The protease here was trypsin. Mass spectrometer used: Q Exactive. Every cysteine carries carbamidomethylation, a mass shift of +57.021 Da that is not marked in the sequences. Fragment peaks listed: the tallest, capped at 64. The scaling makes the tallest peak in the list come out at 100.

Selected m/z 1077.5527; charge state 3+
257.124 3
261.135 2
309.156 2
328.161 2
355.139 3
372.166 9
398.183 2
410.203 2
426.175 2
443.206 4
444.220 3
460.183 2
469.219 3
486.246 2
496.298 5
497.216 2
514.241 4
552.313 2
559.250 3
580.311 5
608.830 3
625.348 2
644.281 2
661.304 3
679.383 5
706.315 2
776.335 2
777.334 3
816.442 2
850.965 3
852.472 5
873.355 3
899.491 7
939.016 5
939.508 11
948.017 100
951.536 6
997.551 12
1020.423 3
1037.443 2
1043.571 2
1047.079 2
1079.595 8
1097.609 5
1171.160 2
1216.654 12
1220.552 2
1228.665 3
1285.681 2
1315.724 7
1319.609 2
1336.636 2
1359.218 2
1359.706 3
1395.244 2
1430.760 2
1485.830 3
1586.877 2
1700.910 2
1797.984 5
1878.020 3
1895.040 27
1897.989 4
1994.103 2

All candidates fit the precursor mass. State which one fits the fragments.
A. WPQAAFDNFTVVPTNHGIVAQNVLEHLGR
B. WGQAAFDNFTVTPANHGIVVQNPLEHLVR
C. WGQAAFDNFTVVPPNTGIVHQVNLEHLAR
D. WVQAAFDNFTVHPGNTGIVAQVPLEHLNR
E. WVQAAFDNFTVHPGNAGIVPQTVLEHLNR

C (WGQAAFDNFTVVPPNTGIVHQVNLEHLAR).

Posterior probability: 99%
Fragment ions: 257.124: int. GQA, 309.156: int. PPN, 328.161: int. GQAA, 355.139: b3-NH3, 372.166: b3, 410.203: int. PPNT, 426.175: b4-NH3, 443.206: b4, 486.246: a5, 496.298: y4, 497.216: b5-NH3, 514.241: b5, 580.311: int. PPNTGI, 608.830: y10++, 625.348: y5, 644.281: b6-NH3, 661.304: b6, 776.335: b7, 850.965: y15++, 852.472: y7, 873.355: b8-NH3, 899.491: y16++, 939.016: y17-H2O++, 939.508: y17-NH3++, 948.017: y17++, 951.536: y8, 997.551: y18++, 1020.423: b9-NH3, 1037.443: b9, 1047.079: y19++, 1079.595: y9, 1097.609: y20++, 1216.654: y10, 1220.552: b11-NH3, 1285.681: y23++, 1315.724: y11, 1319.609: b12-NH3, 1336.636: b12, 1359.218: y24++, 1485.830: y13, 1586.877: y14, 1700.910: y15, 1797.984: y16, 1878.020: y17-NH3, 1895.040: y17, 1994.103: y18